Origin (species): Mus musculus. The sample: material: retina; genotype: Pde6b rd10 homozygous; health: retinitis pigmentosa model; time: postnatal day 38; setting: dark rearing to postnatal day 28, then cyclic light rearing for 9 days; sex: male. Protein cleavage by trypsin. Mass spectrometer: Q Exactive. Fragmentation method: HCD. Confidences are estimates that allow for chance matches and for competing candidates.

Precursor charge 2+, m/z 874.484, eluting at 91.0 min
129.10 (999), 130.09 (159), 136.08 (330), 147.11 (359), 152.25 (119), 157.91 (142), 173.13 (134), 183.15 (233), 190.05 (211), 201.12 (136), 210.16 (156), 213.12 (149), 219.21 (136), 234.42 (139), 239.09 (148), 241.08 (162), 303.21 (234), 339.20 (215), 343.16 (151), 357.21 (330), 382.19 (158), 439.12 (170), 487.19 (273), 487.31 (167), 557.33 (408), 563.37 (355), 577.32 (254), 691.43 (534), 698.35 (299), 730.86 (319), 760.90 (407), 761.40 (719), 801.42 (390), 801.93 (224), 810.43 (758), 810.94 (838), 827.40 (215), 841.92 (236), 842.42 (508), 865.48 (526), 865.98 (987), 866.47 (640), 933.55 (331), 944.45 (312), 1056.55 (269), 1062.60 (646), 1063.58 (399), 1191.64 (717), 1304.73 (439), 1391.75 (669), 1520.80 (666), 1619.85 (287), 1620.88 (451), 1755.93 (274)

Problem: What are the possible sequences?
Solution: KVESLEEEIQFLRK (prob. 99%)

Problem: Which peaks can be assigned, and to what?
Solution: 129.10 [y1-H2O]; 130.09 [y1-NH3]; 147.11 [y1]; 173.13 [int SL-CO]; 201.12 [int SL]; 210.16 [b2-H2O]; 303.21 [y2]; 339.20 [b3-H2O]; 357.21 [b3]; 557.33 [b5]; 563.37 [y4]; 691.43 [y5]; 760.90 [y12++]; 761.40 [y12++ 13C]; 801.42 [b13++]; 801.93 [y13-NH3++]; 810.43 [y13++]; 810.94 [y13++ 13C]; 865.48 [precursor-H2O++]; 865.98 [precursor-NH3++]; 933.55 [y7]; 944.45 [b8]; 1062.60 [y8]; 1191.64 [y9]; 1304.73 [y10]; 1391.75 [y11]; 1520.80 [y12]; 1619.85 [y13]

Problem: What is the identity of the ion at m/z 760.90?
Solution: m/z 760.90 corresponds to y12++, i.e. the last 12 residues (ESLEEEIQFLRK), charge 2+.

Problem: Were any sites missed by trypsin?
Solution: The chain stayed uncut after K1 and R13, which makes 2.

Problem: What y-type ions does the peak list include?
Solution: y1, y2, y4, y5, y7, y8, y9, y10, y11, y12 and y13.